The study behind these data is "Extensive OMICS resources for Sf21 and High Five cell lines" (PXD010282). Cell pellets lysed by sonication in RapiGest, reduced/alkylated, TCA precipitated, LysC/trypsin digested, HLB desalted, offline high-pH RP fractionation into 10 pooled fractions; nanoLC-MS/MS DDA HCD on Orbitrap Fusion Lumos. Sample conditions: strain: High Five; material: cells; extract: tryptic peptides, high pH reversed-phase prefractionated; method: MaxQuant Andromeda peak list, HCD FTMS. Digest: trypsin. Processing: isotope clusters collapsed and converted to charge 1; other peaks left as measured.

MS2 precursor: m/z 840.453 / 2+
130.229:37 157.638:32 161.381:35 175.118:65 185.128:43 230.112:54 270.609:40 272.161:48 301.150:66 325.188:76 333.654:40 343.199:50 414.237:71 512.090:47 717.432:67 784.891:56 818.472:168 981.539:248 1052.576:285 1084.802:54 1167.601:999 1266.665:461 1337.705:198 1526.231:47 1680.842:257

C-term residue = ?
R (arginine).

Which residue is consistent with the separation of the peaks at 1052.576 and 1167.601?
Taking the difference yields 115.025, in agreement with aspartate (D), residue mass 115.027.

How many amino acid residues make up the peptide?
Peptide length = 17 residues.

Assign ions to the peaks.
- y1, 175.12
- b2, 185.13
- internal ASA, 230.11
- b3, 272.16
- internal ASAA, 301.15
- b4-H2O, 325.19
- b4, 343.20
- b5, 414.24
- y7, 717.43
- y8, 818.47
- y9, 981.54
- y10, 1052.58
- y11, 1167.60
- y12, 1266.67
- y13, 1337.71

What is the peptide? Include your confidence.
LASAAVDAYTTAAVLSR (confidence 99%)

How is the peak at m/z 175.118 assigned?
m/z 175.118 represents y1, namely the last residue (R), charge 1+.